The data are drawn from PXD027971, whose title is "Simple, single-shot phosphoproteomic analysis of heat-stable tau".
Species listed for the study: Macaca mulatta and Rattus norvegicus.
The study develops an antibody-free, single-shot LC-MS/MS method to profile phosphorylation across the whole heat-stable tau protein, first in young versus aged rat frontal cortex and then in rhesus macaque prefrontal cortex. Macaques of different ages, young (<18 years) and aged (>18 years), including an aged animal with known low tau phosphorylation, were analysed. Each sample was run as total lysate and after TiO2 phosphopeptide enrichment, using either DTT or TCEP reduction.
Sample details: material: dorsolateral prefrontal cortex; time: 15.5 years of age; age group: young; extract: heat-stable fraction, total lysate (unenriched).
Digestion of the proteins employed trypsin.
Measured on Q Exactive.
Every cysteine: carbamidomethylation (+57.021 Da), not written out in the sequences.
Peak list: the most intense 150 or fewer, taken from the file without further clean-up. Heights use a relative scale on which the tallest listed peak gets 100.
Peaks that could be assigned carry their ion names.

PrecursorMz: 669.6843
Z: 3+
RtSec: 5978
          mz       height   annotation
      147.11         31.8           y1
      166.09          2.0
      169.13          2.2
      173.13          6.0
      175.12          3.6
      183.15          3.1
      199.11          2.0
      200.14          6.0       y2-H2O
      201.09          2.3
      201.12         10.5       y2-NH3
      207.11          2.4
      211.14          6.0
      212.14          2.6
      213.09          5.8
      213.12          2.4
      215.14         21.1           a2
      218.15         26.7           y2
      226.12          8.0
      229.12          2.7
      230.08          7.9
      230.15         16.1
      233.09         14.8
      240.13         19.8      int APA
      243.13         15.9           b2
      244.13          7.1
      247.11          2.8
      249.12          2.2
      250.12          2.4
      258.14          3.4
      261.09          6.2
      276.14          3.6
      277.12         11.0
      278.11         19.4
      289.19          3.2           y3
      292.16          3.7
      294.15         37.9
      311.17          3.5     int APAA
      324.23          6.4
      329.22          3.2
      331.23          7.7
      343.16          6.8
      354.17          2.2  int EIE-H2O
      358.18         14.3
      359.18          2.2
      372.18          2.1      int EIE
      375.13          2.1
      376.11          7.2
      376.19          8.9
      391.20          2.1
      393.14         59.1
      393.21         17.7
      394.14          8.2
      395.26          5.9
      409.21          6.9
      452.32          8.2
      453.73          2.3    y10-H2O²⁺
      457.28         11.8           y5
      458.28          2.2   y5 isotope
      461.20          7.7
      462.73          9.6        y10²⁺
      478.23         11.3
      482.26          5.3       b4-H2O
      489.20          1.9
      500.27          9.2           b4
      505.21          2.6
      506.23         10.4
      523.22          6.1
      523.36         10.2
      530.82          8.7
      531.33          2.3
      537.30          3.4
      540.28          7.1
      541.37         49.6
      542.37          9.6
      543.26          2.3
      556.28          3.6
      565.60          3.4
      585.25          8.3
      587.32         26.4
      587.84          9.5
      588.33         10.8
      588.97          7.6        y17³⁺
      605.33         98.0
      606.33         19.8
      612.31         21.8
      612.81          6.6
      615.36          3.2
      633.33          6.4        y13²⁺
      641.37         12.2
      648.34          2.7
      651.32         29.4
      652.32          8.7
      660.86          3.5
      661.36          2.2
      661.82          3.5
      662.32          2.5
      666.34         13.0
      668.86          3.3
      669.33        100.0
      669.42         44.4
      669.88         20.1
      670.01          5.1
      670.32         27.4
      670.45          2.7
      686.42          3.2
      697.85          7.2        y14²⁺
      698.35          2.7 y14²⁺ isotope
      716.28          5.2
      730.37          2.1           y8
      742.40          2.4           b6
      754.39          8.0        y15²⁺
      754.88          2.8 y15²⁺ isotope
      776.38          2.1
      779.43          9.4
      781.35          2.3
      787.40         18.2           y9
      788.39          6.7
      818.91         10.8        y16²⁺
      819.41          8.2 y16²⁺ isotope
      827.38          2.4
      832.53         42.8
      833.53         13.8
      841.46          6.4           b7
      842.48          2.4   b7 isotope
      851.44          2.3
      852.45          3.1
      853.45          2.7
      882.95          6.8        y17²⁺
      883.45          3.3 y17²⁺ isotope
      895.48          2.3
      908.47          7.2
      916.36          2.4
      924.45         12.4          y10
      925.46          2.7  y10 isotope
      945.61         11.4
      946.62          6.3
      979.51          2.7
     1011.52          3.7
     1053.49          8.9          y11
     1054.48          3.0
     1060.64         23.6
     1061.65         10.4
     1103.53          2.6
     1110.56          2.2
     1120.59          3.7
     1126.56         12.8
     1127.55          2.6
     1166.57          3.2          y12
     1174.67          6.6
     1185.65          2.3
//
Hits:
1) LEKEIEVLEHGDSAPAAAK | 0.99
Modified residues: none
Chemical formula: C87H143N23O31
Theoretical neutral mass: 2006.0320 Da
Mass error: -0.5 ppm
Intensity explained: 21%
Bonds covered: 14 of 18
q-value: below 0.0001
Protein match: Paralemmin-1 (PALM, A0A1D5Q535)
Residues: 244-262
Species: Macaca mulatta
Observed mass: 2006.031 Da
Residues whose order the peaks leave open: L1-E2, D12-A14, P15-A16
Likely co-fragmented peptide: YNDIYKPLLAK [z=2] - 278.11 -> b2; 331.23 -> y3; 393.14 -> b3; 506.23 -> b4; 541.37 -> y5; 832.53 -> y7; 945.61 -> y8; 1060.64 -> y9